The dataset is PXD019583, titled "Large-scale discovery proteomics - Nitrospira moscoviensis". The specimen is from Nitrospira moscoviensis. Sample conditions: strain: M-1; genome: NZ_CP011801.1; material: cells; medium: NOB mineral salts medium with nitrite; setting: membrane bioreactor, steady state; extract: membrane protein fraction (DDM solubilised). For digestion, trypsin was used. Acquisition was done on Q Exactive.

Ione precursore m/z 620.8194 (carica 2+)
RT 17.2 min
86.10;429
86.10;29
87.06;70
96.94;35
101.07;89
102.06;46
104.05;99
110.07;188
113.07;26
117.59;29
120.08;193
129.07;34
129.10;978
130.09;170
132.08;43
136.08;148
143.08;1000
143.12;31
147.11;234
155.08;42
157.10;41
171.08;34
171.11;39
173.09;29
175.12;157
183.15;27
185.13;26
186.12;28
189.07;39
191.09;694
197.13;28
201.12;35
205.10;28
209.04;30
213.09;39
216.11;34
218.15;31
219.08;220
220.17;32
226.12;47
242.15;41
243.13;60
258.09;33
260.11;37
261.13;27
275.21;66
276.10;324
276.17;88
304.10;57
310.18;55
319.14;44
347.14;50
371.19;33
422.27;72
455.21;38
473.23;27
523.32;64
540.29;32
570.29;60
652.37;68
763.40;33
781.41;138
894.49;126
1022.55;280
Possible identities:
* SMGALEETFKK, probability 99%
Modified residues: none | Chemical formula: C54H89N13O18S | Error: +5.9 ppm | Intensity explained: 65% | Protein: Stress-induced protein (NITMOv2_2080, A0A0K2GD28) | Location: 39-49 | Observed mass: 1239.624 Da
Fragment matches: 86.10 imm L/I, 101.07 internal GA-CO, 102.06 imm E, 104.05 imm M, 120.08 imm F, 129.07 internal GA, 129.10 y1-H2O, 130.09 y1-NH3, 147.11 y1, 185.13 internal AL, 189.07 internal MG, 191.09 a2, 219.08 b2, 242.15 internal GAL, 243.13 internal LE, 258.09 b3-H2O, 260.11 internal MGA, 275.21 y2, 276.10 b3, 276.17 internal FK, 319.14 a4, 347.14 b4, 371.19 internal GALE, 422.27 y3, 523.32 y4, 652.37 y5, 763.40 y6-H2O, 781.41 y6, 894.49 y7, 1022.55 y9